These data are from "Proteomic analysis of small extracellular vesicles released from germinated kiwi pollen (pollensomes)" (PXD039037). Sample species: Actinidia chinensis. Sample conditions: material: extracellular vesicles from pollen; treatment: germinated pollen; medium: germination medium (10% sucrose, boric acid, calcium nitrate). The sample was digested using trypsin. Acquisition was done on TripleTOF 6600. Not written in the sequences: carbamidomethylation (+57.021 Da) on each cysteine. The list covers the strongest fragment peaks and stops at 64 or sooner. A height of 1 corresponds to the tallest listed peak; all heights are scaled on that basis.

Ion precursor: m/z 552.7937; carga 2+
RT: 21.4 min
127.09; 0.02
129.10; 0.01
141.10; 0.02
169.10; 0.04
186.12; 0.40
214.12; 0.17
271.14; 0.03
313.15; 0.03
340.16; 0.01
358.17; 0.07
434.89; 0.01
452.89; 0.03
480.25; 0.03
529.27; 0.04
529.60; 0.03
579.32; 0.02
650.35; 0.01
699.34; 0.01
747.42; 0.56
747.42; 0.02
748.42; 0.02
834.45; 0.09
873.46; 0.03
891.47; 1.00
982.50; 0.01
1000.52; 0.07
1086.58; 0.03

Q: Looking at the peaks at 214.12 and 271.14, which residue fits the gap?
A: The distance between the peaks is 57.02, which fits the residue mass of glycine (G), 57.02.

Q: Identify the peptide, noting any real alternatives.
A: NVGSPAVYAAR (very strong)

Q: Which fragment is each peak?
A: 141.10 internal-PA-CO, 169.10 internal-PA, 186.12 a2, 214.12 b2, 271.14 b3, 313.15 internal-GSPA, 340.16 b4-H2O, 358.17 b4, 480.25 y4, 579.32 y5, 650.35 y6, 747.42 y7, 748.42 y7 M+1, 834.45 y8, 873.46 y9-H2O, 891.47 y9

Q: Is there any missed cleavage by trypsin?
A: Count: 0.

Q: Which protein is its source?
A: Subtilisin-like protease (CEY00_Acc17545, A0A2R6QM19), residues 702 to 712.

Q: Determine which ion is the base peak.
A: Assignment for m/z 891.47: y9, i.e. the last 9 residues (GSPAVYAAR), charge 1+.

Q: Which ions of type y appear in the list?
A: y4, y5, y6, y7, y8 and y9.